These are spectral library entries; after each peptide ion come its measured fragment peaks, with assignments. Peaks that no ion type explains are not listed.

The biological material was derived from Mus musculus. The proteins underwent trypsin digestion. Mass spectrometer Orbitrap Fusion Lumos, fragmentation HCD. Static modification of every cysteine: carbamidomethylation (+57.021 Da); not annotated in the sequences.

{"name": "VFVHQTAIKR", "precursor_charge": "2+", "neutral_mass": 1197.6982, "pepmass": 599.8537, "mass_to_charge": [175.119, 219.149, 247.144, 427.254, 476.790, 483.275, 550.324, 588.386, 716.439, 853.496, 896.503, 952.567], "h": [72, 19, 46, 100, 49, 12, 21, 32, 71, 52, 12, 27], "ion": ["y1", "a2", "b2", "y7^2", "y8^2", "b4", "y9^2", "y5", "y6", "y7", "b8", "y8"]}
Conf.: 0.99